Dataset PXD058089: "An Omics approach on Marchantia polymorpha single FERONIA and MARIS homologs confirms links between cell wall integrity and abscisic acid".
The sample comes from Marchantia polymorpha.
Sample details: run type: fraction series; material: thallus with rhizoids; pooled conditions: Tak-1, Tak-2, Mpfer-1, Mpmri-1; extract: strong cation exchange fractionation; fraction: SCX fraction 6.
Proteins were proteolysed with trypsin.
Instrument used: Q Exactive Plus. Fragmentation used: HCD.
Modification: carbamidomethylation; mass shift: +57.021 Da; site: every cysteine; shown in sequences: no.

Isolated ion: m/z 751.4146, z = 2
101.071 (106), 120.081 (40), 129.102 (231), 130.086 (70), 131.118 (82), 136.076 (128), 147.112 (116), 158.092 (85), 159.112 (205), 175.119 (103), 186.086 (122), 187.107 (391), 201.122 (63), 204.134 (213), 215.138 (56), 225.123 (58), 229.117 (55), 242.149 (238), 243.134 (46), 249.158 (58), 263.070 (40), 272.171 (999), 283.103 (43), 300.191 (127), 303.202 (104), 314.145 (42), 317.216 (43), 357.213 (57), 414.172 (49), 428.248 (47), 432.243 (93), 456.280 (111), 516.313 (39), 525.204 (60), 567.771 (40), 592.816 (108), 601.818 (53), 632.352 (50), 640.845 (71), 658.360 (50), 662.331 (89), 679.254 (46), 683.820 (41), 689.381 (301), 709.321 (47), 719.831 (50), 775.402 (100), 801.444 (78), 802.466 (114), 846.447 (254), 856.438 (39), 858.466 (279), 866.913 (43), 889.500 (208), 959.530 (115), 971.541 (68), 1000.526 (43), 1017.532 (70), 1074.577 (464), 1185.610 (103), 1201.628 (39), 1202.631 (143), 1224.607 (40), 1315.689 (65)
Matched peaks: 101.071 imm Q, 129.102 y1-H2O, 130.086 y1-NH3, 147.112 y1, 159.112 a2, 187.107 b2, 204.134 y2, 300.191 b3, 303.202 y3, 314.145 internal QGQ, 428.248 b4, 432.243 y4, 592.816 y12-H2O²⁺, 601.818 y12²⁺, 658.360 y13²⁺, 689.381 y7, 802.466 y8, 889.500 y9, 1000.526 y10-NH3, 1074.577 y11, 1185.610 y12-NH3, 1202.631 y12
Proposed peptides:
1. SVLQGQSIGSLEVGK, firm, 99%
Precursor error: -0.1 ppm; Share of listed intensity explained: 44%; Backbone bonds with an ion: 10 of 14; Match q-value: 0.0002; Organism: Marchantia polymorpha
Likely co-fragmented peptide: VEKVPDSTYDM(ox)IGGLDQQIK [z=3] - 229.117 b2, 357.213 b3, 456.280 b4, 516.313 y4, 801.444 y7, 856.438 b8, 858.466 y8